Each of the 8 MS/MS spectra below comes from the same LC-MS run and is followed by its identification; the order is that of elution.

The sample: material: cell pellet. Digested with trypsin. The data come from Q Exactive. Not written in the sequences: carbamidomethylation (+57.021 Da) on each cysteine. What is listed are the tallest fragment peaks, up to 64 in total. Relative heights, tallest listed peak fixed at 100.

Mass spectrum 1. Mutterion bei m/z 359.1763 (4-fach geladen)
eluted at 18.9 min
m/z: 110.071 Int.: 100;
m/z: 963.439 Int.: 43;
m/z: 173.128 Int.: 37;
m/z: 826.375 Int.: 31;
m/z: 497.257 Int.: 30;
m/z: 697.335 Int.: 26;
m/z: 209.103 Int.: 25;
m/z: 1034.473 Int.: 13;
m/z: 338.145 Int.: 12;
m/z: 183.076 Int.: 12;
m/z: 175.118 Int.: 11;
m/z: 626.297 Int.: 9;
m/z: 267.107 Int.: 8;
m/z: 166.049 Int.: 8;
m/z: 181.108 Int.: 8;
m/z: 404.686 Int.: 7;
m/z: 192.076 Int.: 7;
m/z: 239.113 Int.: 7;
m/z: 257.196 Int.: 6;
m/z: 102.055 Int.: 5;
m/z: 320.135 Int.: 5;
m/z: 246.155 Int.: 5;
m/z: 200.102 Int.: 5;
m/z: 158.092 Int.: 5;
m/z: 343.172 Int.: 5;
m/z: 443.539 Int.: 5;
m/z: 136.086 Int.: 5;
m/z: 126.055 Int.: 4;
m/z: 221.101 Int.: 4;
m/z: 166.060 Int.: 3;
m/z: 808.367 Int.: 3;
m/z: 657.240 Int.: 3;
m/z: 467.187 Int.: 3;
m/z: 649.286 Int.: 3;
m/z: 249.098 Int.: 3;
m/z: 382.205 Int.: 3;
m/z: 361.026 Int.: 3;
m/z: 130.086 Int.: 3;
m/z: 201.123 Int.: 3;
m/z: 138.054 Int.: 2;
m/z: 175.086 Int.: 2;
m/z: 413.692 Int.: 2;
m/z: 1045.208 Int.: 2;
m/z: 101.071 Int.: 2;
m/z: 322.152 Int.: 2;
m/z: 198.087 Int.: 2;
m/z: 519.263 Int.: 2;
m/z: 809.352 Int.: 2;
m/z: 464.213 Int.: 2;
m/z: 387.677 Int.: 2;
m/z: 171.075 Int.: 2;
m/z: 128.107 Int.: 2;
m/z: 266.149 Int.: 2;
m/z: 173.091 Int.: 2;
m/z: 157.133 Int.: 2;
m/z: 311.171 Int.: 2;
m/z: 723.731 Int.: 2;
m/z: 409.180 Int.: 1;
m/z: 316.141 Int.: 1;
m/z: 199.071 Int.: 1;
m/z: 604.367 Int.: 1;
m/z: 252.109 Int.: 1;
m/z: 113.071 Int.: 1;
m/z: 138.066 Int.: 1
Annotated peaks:
* 175.118 = y1
* 246.155 = y2
* 497.257 = y4
* 626.297 = y5
* 697.335 = y6
* 826.375 = y7
* 413.692 = y7^2
* 963.439 = y8
* 1034.473 = y9
* 200.102 = b2
* 158.092 = y1-NH3
* 343.172 = y3-NH3
* 808.367 = y7-H2O
* 809.352 = y7-NH3
* 404.686 = y7-H2O^2
* 183.076 = b2-NH3
* 382.205 = b4-H2O
* 173.128 = SL-CO internal
* 181.108 = AH-CO internal
* 201.123 = SL internal
* 209.103 = AH internal
* 239.113 = HE-CO internal
* 249.098 = HE-H2O internal
* 252.109 = HN internal
* 267.107 = HE internal
* 320.135 = AHE-H2O internal
* 338.145 = AHE internal
* 409.180 = AHEA internal
* 467.187 = HEAE internal
* 101.071 = Q immonium
* 102.055 = E immonium
* 110.071 = H immonium
First choice: AQSLAHEAEHNAR (secure)
Calculated monoisotopic mass: 1432.6807 Da; Neutral mass: 1432.676 Da

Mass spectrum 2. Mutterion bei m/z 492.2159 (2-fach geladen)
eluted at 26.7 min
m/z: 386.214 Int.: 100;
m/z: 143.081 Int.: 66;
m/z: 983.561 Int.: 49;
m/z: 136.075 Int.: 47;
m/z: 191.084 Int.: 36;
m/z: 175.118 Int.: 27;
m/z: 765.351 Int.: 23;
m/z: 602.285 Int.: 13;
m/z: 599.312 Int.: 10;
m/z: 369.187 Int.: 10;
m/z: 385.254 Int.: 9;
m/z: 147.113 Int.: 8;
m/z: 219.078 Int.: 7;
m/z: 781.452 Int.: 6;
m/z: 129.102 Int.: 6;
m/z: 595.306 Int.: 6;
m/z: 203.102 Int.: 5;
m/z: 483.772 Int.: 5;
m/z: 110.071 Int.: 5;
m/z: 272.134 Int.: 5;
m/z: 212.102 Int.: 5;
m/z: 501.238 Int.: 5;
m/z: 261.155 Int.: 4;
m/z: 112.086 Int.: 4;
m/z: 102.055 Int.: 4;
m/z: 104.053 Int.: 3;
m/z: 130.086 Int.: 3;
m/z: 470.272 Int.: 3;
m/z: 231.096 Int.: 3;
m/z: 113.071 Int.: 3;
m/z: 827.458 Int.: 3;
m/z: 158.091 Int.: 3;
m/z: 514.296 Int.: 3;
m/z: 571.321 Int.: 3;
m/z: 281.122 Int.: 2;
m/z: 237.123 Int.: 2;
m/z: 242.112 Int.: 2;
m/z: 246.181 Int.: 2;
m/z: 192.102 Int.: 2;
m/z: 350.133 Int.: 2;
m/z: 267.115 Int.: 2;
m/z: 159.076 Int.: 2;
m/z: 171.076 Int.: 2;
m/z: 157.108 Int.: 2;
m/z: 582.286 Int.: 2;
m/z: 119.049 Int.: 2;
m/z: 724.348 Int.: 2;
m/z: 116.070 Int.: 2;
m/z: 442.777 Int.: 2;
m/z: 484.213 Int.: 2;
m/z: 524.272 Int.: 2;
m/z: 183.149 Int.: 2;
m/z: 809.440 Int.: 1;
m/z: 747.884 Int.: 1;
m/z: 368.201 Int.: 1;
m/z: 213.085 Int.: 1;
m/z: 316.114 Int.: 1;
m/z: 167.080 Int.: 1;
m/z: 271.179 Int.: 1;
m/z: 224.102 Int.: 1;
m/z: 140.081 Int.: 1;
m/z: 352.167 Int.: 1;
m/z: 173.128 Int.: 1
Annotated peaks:
* 175.118 = y1
* 386.214 = y3
* 501.238 = y4
* 602.285 = y5
* 765.351 = y6
* 219.078 = b2
* 157.108 = y1-H2O
* 158.091 = y1-NH3
* 272.134 = y2-NH3
* 368.201 = y3-H2O
* 369.187 = y3-NH3
* 484.213 = y4-NH3
* 191.084 = a2
* 212.102 = PN internal
* 213.085 = DP internal
* 104.053 = M immonium
* 112.086 = R-NH3 immonium
* 136.075 = Y immonium
First choice: SMYTDPNR (secure)
Calculated monoisotopic mass: 982.4178 Da; Neutral mass: 982.417 Da
Probably co-isolated: RALEEPIR [z=2] - y3 385.254, b4 470.272, y4 514.296, b5 599.312, y7 827.458

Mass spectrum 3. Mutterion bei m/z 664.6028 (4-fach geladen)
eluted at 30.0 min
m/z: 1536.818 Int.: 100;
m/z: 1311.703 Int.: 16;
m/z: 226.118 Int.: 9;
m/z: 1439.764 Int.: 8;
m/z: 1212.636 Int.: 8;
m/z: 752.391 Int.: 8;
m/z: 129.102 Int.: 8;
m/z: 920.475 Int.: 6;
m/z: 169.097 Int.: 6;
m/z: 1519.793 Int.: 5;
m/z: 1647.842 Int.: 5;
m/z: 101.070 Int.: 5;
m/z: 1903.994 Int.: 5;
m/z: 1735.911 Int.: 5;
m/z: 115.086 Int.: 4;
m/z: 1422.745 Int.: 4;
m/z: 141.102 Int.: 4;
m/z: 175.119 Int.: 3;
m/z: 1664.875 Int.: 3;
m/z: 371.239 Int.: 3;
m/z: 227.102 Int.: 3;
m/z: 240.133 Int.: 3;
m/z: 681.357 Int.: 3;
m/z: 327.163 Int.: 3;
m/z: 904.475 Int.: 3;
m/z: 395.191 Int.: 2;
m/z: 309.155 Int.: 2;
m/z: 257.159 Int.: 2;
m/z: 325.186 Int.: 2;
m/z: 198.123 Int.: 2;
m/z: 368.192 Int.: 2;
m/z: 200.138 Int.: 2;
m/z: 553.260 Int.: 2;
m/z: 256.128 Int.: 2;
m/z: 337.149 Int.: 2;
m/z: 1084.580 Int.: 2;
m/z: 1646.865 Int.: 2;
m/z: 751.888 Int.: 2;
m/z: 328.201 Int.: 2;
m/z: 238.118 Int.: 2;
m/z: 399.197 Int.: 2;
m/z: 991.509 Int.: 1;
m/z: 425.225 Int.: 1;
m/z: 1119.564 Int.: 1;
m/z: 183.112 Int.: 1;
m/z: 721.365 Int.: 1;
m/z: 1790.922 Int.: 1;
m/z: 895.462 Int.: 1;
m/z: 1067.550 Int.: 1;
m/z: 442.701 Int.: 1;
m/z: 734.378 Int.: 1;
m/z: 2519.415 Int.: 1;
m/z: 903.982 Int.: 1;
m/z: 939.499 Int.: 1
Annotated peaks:
* 175.119 = y1
* 371.239 = y3
* 328.201 = y5^2
* 1084.580 = y9
* 1212.636 = y10
* 1311.703 = y11
* 1439.764 = y12
* 1536.818 = y13
* 1664.875 = y14
* 1735.911 = y15
* 903.982 = y16^2
* 1903.994 = y17
* 200.138 = b2
* 681.357 = b7
* 752.391 = b8
* 425.225 = b9^2
* 920.475 = b10
* 991.509 = b11
* 1119.564 = b12
* 257.159 = y2-NH3
* 939.499 = y8-NH3
* 1067.550 = y9-NH3
* 1422.745 = y12-NH3
* 1519.793 = y13-NH3
* 1646.865 = y14-H2O
* 1647.842 = y14-NH3
* 895.462 = y16-NH3^2
* 183.112 = b2-NH3
* 734.378 = b8-H2O
* 141.102 = PA-CO internal
* 169.097 = PA internal
* 198.123 = QP-CO internal
* 226.118 = QP internal
* 227.102 = PE internal
* 238.118 = PAS-H2O internal
* 240.133 = APA internal
* 256.128 = PAS internal
* 325.186 = PQV internal
* 327.163 = PASA internal
* 368.192 = PAAQ internal
* 395.191 = PEPA internal
* 553.260 = PEPASA internal
* 101.070 = Q immonium
First choice: AKPEPASAPAAQPQVQQTAEQRPVR (secure)
Calculated monoisotopic mass: 2654.3889 Da; Neutral mass: 2654.382 Da

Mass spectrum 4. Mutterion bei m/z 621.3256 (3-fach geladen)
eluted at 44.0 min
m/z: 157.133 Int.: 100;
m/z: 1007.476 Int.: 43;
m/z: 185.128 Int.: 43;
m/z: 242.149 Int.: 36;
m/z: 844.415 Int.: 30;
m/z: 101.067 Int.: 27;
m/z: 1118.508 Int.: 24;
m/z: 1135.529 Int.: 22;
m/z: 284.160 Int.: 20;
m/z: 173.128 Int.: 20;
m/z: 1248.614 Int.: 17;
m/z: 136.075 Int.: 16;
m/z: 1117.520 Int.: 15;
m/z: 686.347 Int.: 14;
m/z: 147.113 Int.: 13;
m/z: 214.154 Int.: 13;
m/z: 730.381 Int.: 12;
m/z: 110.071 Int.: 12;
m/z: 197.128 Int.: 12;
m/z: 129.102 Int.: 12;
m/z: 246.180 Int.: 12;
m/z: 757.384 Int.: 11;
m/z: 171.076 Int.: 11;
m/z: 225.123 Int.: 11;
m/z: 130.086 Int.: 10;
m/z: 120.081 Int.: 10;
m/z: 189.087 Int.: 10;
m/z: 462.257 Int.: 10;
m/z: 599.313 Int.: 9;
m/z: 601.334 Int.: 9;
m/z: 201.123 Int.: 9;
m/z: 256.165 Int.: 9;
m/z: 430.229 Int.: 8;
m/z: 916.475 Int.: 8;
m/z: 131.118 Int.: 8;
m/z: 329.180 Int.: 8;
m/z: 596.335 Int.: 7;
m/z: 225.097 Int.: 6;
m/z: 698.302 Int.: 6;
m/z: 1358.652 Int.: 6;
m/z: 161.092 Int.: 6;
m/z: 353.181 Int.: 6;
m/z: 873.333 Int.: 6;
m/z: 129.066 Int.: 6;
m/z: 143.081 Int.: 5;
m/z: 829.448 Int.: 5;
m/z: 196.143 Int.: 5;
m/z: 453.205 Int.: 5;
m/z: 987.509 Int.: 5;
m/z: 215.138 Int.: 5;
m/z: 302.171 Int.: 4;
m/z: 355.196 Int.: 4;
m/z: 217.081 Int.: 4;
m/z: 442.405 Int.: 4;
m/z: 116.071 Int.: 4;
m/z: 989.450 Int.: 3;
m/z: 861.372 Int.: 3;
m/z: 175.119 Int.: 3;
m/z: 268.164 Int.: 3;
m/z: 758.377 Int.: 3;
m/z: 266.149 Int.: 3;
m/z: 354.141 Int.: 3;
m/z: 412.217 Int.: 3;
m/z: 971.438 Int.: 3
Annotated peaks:
* 147.113 = y1
* 246.180 = y2
* 462.257 = y4
* 599.313 = y5
* 686.347 = y6
* 757.384 = y7
* 844.415 = y8
* 1007.476 = y9
* 1135.529 = y10
* 1248.614 = y11
* 185.128 = b2
* 129.102 = y1-H2O
* 130.086 = y1-NH3
* 1117.520 = y10-H2O
* 1118.508 = y10-NH3
* 268.164 = b3-H2O
* 355.196 = b4-H2O
* 596.335 = b6-H2O
* 157.133 = a2
* 161.092 = TS-CO internal
* 171.076 = TS-H2O internal
* 173.128 = SL-CO internal
* 189.087 = TS internal
* 197.128 = LT-H2O internal
* 201.123 = SL internal
* 214.154 = LQ-CO internal
* 215.138 = LT internal
* 217.081 = SE internal
* 225.097 = SH internal
* 242.149 = LQ internal
* 284.160 = LTS-H2O internal
* 302.171 = LTS internal
* 329.180 = SLQ internal
* 354.141 = HSE internal
* 430.229 = TSLQ internal
* 453.205 = HSEV internal
* 110.071 = H immonium
* 136.075 = Y immonium
First choice: ALTSLQIQYSASHSEVK (secure)
Calculated monoisotopic mass: 1860.9581 Da; Neutral mass: 1860.955 Da

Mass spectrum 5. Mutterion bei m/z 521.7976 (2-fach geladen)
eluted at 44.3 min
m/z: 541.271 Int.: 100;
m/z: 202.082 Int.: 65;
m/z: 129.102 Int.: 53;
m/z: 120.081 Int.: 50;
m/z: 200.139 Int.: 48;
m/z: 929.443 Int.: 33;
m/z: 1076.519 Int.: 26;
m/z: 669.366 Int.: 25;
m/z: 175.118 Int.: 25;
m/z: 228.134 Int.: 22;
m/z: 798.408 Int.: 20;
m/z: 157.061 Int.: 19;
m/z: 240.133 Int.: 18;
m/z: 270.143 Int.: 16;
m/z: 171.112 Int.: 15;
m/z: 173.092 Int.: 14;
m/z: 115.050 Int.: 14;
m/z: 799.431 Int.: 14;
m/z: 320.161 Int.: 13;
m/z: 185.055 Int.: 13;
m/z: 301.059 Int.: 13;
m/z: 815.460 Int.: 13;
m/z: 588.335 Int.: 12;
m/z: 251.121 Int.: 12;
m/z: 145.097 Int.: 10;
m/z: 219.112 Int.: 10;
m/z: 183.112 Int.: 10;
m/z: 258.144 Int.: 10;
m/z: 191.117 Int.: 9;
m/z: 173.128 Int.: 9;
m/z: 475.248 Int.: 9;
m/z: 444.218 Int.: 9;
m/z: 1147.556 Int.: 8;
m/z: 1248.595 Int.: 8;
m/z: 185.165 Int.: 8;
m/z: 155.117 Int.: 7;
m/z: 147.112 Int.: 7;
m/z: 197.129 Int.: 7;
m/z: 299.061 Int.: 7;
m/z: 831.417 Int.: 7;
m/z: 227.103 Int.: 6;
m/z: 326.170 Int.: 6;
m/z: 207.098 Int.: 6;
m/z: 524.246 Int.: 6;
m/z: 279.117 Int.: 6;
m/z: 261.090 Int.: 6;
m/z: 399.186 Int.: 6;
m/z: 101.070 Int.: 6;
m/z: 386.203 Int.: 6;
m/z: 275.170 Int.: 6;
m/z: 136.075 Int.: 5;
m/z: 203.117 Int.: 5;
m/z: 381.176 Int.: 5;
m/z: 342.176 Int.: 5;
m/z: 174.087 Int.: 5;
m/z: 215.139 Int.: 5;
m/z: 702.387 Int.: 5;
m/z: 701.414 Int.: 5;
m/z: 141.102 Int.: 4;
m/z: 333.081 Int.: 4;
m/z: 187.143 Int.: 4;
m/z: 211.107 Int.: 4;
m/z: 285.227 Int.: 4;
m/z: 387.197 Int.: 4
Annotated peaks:
* 147.112 = y1
* 275.170 = y2
* 475.248 = y4
* 588.335 = y5
* 701.414 = y6
* 815.460 = y7
* 228.134 = b2
* 342.176 = b3
* 129.102 = y1-H2O
* 258.144 = y2-NH3
* 386.203 = y3-H2O
* 211.107 = b2-NH3
* 200.139 = a2
* 101.070 = Q immonium
First choice: NLNILAEQK (secure)
Calculated monoisotopic mass: 1041.5819 Da; Neutral mass: 1041.581 Da
Probably co-isolated: SNITAFMEKPGPDR [z=3] - y1 175.118, b2 202.082, y3 387.197, y4 444.218, y5 541.271, y6 669.366, y7 798.408, y8 929.443, y9 1076.519, y10 1147.556, y11 1248.595

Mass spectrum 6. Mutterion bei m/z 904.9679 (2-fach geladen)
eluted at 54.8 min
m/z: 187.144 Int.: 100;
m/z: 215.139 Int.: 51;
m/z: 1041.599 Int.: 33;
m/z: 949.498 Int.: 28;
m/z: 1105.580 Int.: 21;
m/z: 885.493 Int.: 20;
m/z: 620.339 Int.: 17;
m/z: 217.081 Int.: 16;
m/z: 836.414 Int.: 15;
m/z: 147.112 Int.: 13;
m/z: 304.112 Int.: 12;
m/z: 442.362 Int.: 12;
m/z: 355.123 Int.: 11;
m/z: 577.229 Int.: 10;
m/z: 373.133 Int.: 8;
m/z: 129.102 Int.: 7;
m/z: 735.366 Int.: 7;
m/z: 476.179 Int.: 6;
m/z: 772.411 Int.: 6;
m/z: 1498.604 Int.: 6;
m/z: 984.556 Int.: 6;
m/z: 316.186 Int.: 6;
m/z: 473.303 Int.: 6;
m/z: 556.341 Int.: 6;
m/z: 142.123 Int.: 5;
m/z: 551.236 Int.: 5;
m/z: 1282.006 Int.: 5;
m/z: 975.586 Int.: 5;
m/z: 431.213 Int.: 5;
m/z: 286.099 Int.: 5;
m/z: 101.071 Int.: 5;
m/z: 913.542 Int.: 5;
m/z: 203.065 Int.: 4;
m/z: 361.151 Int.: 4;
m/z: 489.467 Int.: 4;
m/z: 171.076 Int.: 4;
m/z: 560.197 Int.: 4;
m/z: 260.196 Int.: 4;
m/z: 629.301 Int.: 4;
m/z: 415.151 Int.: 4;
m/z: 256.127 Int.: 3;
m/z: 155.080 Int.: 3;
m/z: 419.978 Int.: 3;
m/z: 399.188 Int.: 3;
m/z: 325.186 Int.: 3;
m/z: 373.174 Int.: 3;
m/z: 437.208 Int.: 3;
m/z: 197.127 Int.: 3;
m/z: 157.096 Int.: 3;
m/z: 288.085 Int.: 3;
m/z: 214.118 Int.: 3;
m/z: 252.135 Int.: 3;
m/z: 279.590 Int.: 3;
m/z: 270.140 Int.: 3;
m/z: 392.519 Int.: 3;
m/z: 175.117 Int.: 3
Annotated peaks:
* 147.112 = y1
* 260.196 = y2
* 473.303 = y4
* 620.339 = y5
* 735.366 = y6
* 836.414 = y7
* 949.498 = y8
* 1105.580 = y10
* 215.139 = b2
* 316.186 = b3
* 431.213 = b4
* 129.102 = y1-H2O
* 556.341 = y5-CH4SO
* 772.411 = y7-CH4SO
* 885.493 = y8-CH4SO
* 197.127 = b2-H2O
* 187.144 = a2
* 157.096 = VG internal
* 203.065 = DS internal
* 214.118 = NV internal
* 217.081 = TD internal
* 286.099 = TDS-H2O internal
* 304.112 = TDS internal
* 361.151 = M[+15.9949]NV internal
* 476.179 = DM[+15.9949]NV internal
First choice: TLTDSSVGVITDM[+15.9949]NVIK (secure)
Calculated monoisotopic mass: 1807.9237 Da; Neutral mass: 1807.921 Da

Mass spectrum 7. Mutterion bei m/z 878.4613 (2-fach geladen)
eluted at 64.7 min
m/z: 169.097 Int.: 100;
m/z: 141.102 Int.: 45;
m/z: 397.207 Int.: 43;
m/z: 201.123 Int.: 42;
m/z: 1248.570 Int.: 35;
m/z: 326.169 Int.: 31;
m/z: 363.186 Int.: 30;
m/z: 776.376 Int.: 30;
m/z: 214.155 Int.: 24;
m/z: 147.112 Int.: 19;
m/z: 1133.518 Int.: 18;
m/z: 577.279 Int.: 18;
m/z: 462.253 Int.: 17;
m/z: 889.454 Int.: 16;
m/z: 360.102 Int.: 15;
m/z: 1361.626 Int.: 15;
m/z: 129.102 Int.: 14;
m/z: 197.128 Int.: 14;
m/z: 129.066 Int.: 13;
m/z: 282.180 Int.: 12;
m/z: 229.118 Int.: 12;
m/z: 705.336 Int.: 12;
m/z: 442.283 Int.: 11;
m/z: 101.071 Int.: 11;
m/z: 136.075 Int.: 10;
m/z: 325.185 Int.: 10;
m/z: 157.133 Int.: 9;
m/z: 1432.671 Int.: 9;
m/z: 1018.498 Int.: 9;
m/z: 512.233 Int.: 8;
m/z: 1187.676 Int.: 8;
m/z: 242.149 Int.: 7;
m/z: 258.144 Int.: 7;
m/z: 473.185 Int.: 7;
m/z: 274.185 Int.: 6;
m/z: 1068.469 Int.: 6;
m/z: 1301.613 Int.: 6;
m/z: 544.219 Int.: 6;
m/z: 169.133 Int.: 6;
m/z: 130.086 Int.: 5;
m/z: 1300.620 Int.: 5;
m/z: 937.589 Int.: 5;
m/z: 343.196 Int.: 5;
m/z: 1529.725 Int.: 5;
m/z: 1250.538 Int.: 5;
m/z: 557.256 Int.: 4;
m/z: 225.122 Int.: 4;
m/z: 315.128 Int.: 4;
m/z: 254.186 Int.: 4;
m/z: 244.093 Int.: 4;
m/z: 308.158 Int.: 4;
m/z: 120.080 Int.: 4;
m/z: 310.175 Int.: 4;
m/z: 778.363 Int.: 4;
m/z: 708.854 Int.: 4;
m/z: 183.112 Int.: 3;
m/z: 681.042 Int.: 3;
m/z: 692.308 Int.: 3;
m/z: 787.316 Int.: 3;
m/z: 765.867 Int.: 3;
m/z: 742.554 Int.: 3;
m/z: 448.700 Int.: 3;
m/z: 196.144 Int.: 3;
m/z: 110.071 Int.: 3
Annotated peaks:
* 147.112 = y1
* 310.175 = y2
* 242.149 = b2
* 343.196 = b3
* 129.102 = y1-H2O
* 130.086 = y1-NH3
* 225.122 = b2-NH3
* 325.185 = b3-H2O
* 326.169 = b3-NH3
* 101.071 = a1
* 214.155 = a2
* 136.075 = Y immonium
First choice: QITLPVSGTDLSAYYK (probable)
Calculated monoisotopic mass: 1754.9091 Da; Neutral mass: 1754.908 Da
Probably co-isolated: DLPAIDDELAQDVSEK [z=2] - b2 229.118, y3 363.186, b4 397.207, y4 462.253, y5 577.279, y6 705.336, y7 776.376, y8 889.454, y9 1018.498, y13 1432.671, y14 1529.725

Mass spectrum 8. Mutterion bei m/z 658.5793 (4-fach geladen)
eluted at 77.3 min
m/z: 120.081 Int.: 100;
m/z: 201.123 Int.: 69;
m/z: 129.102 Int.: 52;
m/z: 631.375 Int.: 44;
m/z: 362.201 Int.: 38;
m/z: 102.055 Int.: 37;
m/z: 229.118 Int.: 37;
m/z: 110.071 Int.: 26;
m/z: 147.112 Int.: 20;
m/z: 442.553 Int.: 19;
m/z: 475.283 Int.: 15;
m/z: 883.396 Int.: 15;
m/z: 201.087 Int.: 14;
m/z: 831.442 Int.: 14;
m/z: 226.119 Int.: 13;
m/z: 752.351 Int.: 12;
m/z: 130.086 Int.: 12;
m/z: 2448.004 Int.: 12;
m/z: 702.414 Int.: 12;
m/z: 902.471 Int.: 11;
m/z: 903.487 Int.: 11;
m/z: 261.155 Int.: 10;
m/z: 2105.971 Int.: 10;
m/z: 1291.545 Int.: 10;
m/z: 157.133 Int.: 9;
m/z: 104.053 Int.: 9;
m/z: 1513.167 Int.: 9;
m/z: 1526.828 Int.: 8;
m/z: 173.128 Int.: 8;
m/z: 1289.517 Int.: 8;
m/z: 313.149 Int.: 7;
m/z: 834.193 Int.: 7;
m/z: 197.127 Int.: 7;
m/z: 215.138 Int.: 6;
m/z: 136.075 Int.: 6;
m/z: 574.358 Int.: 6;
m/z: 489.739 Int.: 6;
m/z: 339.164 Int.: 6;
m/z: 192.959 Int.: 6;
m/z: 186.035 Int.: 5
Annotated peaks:
* 147.112 = y1
* 261.155 = y2
* 362.201 = y3
* 475.283 = y4
* 574.358 = y5
* 631.375 = y6
* 702.414 = y7
* 831.442 = y8
* 229.118 = b2
* 752.351 = b7
* 883.396 = b8
* 129.102 = y1-H2O
* 130.086 = y1-NH3
* 201.123 = a2
* 197.127 = IT-H2O internal
* 201.087 = AE internal
* 215.138 = IT internal
* 102.055 = E immonium
* 104.053 = M immonium
* 110.071 = H immonium
* 120.081 = F immonium
First choice: DLGIHSEMFSDGVVELAEAGVITNK (probable)
Calculated monoisotopic mass: 2630.2898 Da; Neutral mass: 2630.288 Da